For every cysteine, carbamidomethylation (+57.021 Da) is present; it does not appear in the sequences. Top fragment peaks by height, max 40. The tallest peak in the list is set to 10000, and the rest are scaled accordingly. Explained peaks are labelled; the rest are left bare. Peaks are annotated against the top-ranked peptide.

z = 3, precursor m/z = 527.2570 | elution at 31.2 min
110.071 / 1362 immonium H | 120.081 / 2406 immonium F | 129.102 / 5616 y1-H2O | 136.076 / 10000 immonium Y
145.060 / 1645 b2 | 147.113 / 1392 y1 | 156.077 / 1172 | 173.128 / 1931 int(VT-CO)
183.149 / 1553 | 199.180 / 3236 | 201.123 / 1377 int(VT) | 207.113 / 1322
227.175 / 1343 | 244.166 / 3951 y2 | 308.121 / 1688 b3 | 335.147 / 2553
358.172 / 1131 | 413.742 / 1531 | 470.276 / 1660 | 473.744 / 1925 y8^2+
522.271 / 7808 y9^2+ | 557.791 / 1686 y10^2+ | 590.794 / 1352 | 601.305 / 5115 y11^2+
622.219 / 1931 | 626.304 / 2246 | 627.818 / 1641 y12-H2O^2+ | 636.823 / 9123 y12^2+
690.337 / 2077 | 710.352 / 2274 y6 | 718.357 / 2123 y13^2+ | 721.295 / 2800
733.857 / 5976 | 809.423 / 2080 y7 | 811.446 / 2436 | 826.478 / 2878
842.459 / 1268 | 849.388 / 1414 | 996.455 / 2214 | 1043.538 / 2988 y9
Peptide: SGYASAPHVTMFSPK
How sure: almost certain
Mods: none; Chemical formula: C71H106N18O21S; Matched intensity: 62%; Bonds covered: 10 of 14; Order not shown by the fragments: S1-G2, T10-S13

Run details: Sample conditions: run type: standard; material: synthetic tryptic peptide pool. Fragmentation: HCD; instrument: Orbitrap Fusion ETD. Material: synthetic peptides.